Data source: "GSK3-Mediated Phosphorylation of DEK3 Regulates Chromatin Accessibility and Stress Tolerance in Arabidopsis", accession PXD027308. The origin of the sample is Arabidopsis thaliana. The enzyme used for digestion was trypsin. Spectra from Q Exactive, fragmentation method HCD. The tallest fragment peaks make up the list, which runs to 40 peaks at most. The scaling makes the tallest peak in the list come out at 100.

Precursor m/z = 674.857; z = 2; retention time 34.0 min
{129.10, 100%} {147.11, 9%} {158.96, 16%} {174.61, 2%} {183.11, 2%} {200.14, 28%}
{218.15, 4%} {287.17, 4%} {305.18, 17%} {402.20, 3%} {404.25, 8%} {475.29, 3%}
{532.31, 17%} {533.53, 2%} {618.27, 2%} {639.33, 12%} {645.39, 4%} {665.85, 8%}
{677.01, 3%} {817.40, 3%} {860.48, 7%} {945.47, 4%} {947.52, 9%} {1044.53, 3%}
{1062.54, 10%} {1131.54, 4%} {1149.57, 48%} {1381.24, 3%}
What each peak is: 129.10 y(1)-H2O; 147.11 y(1); 183.11 b(2)-NH3; 200.14 b(2); 218.15 y(2); 287.17 b(3); 305.18 y(3); 402.20 b(4); 404.25 y(4); 475.29 y(5); 532.31 y(6); 639.33 y(13)++; 645.39 y(7); 665.85 p-H2O++; 817.40 b(8); 860.48 y(9); 945.47 b(10); 947.52 y(10); 1044.53 b(11); 1062.54 y(11); 1149.57 y(12)
Putative IDs: {"AKSDSSQIGAVSAK": "99%"}
Formula: C55H97N17O22 | Theoretical neutral mass: 1347.6994 Da | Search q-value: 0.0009 | Neutral mass: 1347.699 Da